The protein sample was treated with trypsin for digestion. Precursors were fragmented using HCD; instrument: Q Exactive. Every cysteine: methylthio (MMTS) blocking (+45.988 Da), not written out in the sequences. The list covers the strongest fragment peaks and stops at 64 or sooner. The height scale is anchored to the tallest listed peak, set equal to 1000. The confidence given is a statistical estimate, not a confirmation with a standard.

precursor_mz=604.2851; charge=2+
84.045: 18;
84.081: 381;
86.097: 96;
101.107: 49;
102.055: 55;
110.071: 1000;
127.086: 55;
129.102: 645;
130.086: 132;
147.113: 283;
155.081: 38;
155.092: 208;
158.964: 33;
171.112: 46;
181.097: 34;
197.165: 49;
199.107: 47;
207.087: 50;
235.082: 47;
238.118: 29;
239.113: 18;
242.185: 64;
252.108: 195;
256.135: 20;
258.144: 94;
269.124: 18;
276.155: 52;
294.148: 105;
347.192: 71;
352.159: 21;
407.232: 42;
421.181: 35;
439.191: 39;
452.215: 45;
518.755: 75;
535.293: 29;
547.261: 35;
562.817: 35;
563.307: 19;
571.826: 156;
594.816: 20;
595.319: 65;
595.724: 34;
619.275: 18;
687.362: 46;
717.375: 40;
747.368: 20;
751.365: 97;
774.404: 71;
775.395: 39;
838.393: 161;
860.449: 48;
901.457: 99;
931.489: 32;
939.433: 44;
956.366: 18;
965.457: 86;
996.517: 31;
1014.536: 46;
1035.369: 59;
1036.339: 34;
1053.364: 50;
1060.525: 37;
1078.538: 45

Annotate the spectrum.
84.045 is immonium E-H2O, 84.081 is immonium K-NH3, 86.097 is immonium L/I, 101.107 is immonium K, 102.055 is immonium E, 129.102 is y1-H2O+, 130.086 is y1-NH3+, 147.113 is y1+, 269.124 is b4+, 294.148 is y2+, 352.159 is b5-H2O+, 407.232 is y3+, 439.191 is b6-H2O+, 518.755 is y9++, 535.293 is y4+, 547.261 is y10++, 687.362 is y6-CH4SO+, 751.365 is y6+, 838.393 is y7+, 939.433 is y8+

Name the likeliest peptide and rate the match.
GGGPTSSEQIM[Oxidation]K
How sure: 0.99

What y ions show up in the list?
y1, y2, y3, y4, y6, y7, y8, y9 and y10.